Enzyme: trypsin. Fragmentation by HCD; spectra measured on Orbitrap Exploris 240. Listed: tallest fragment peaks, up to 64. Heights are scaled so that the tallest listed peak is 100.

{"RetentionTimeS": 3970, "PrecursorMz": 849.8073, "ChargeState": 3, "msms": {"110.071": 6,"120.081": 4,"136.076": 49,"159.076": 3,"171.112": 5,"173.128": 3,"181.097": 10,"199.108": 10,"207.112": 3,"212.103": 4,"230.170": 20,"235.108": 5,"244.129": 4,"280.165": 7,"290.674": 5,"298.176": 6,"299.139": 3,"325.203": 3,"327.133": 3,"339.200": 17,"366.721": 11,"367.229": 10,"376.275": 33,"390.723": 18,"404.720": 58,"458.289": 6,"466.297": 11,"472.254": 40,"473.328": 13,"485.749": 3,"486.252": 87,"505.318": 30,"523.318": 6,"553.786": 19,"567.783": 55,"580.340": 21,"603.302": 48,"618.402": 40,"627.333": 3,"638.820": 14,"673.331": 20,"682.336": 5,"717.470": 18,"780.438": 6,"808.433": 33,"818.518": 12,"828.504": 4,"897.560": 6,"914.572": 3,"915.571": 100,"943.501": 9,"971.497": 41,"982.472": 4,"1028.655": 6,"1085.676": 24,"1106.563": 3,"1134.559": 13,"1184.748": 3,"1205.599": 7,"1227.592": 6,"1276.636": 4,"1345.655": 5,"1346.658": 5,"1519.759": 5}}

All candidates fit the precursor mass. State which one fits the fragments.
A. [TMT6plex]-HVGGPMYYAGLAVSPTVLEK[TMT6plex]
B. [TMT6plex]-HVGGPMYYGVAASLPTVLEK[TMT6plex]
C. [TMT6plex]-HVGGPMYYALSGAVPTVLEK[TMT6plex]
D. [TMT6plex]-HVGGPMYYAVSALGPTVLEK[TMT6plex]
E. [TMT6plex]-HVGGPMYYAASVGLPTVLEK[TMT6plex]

E. The b and y ions that match come to 21 for A, 21 for B, 22 for C, 22 for D and 28 for E.

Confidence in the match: secure
Annotated peaks: 915.571 = y6; 486.252 = b7++; 404.720 = b6++; 567.783 = b8++; 136.076 = imm Y; 603.302 = b9++; 971.497 = b7; 618.402 = y3; 808.433 = b6; 376.275 = y1; 505.318 = y2; 1085.676 = y8; 580.340 = b4; 673.331 = b11-H2O++; 230.170 = intact tag; 717.470 = y4; 339.200 = b5++; 638.820 = b10++; 1134.559 = b8; 818.518 = y5; 466.297 = b2; 181.097 = internal-PT-H2O; 367.229 = b1; 199.108 = internal-PT; 943.501 = a7; 280.165 = internal-PTV-H2O; 1205.599 = b9; 523.318 = b3; 780.438 = a6; 458.289 = y6++; 298.176 = internal-PTV; 897.560 = y6-H2O; 110.071 = imm H; 1028.655 = y7; 171.112 = internal-GL; 1346.658 = b11-H2O iso1; 1345.655 = b11-H2O; 1519.759 = b13; 235.108 = internal-YA; 682.336 = b11++; 290.674 = b4++; 244.129 = internal-SVG; 1276.636 = b10; 212.103 = internal-GGP; 327.133 = internal-YY; 1184.748 = y9; 159.076 = internal-AS; 207.112 = internal-YA-CO; 1106.563 = a8; 299.139 = internal-YY-CO